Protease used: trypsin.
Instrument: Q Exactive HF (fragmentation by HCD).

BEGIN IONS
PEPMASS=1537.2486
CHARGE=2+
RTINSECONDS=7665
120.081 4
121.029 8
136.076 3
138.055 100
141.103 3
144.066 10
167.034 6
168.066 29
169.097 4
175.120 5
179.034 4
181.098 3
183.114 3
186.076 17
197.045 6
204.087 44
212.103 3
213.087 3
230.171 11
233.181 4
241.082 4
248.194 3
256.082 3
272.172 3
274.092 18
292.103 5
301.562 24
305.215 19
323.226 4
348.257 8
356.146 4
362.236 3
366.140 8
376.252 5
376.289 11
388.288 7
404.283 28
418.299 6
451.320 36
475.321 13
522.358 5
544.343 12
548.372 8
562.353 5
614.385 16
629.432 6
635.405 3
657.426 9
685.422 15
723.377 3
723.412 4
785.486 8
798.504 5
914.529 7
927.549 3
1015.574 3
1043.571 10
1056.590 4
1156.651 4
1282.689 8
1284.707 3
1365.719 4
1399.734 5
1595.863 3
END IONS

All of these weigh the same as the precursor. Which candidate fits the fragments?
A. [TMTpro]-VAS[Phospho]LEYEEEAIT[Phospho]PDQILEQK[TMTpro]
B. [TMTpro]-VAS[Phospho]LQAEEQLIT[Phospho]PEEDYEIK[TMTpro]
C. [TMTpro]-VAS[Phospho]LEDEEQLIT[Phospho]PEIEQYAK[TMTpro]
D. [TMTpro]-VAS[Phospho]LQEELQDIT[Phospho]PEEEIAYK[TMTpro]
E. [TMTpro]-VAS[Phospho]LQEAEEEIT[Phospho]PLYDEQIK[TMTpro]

[TMTpro]-VAS[Phospho]LQEELQDIT[Phospho]PEEEIAYK[TMTpro] (D).

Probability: 99%
Peak assignments:
mz,ion
136.076,Imm-Y
305.215,tag ion
356.146,internal-PEE
376.289,a(1)
404.283,b(1)
451.320,y(1)
475.321,b(2)
544.343,b(3)-H3PO4
614.385,y(2)
657.426,b(4)-H3PO4
685.422,y(3)
785.486,b(5)-H3PO4
798.504,y(4)
914.529,b(6)-H3PO4
927.549,y(5)
1043.571,b(7)-H3PO4
1056.590,y(6)
1156.651,b(8)-H3PO4
1282.689,y(8)
1284.707,b(9)-H3PO4
1365.719,y(9)-H3PO4
1399.734,b(10)-H3PO4